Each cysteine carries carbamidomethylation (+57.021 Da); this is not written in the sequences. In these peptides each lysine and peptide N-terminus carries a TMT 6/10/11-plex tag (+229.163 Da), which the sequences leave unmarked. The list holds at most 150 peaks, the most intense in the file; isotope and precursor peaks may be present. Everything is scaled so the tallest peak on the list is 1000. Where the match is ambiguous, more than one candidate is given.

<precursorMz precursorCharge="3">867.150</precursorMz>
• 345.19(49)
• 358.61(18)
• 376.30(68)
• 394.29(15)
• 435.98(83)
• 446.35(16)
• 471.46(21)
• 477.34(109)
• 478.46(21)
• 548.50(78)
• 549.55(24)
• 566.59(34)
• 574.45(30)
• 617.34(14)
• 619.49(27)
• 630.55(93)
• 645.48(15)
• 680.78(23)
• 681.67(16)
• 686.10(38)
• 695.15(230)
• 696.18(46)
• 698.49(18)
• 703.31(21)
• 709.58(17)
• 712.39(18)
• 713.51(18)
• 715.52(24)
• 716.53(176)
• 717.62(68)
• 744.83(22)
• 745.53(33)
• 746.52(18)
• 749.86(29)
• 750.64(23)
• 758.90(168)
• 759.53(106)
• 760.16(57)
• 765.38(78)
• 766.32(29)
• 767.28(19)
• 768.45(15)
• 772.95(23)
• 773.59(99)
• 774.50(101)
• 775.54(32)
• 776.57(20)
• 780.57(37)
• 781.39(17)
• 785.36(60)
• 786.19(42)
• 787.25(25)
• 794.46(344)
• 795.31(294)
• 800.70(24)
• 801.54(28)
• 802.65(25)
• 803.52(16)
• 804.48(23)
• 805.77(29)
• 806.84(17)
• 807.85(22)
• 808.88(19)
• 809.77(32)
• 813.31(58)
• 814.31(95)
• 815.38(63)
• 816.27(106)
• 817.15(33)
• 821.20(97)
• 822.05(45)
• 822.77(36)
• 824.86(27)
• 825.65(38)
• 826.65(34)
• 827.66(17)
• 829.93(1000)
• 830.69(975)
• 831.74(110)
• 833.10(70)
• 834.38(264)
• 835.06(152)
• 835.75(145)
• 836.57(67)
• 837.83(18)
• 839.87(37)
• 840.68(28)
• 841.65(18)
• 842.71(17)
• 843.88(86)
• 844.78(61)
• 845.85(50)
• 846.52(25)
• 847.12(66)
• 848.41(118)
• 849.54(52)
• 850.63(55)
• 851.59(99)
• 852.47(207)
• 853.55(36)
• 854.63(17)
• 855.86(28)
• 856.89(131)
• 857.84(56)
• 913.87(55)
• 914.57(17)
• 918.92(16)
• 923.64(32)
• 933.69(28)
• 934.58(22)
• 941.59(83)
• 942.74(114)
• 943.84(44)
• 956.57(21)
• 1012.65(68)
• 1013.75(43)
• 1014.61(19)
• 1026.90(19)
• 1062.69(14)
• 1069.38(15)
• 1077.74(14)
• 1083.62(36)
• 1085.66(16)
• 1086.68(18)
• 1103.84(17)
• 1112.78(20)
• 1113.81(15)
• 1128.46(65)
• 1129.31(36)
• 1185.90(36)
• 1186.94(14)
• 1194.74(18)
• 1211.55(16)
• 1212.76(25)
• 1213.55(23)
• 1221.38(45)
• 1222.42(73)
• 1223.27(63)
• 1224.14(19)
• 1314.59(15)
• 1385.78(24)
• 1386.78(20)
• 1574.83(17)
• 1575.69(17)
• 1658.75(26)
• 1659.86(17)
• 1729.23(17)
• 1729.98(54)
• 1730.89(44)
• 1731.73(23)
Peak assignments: 376.30 (y1) | 477.34 (y2) | 548.50 (y3) | 619.49 (y4) | 716.53 (y5) | 773.59 (y6) | 435.98 (y7(2+)) | 941.59 (y8) | 1012.65 (y9) | 1083.62 (y10) | 345.19 (b1) | 574.45 (b3) | 774.50 (b5) | 630.55 (b7(2+)) | 695.15 (b8(2+)) | 758.90 (b9(2+)) | 794.46 (b10(2+)) | 829.93 (b11(2+)) | 1729.98 (b12) | 942.74 (b14(2+)) | 1112.78 (b18(2+)) | 852.47 (y7-18) | 923.64 (y8-18) | 821.20 (b11-18(2+)) | 856.89 (b12-18(2+) or b12-17(2+)) | 478.46 (y2 M+1) | 549.55 (y3 M+1) | 717.62 (y5 M+1) | 775.54 (b5 M+1) | 1730.89 (b12 M+1)
What it could be: {"DTQAEKQEQAAAPGPAATK": "99%"}
Modifications: only the fixed ones; Formula: C103[13C]12H190N27[15N]3O37; Monoisotopic mass: 2598.4222 Da; Matched intensity: 39%; Cleavages seen: 15 of 18; Protein: Cell cycle exit and neuronal differentiation protein 1 (Cend1, Q9JKC6); Position in protein: 43-61; Protein's organism: Mus musculus; Neutral mass: 2598.428 Da

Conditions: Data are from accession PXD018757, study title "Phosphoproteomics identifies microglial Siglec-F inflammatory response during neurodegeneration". The sample analysed here came from Mus musculus. Conditions of this sample: method: TMT labelled, phosphopeptide enrichment, LC-MS/MS. Proteolysis: trypsin. The fragmentation method was CID. Fragment m/z values are accurate only to about 0.5.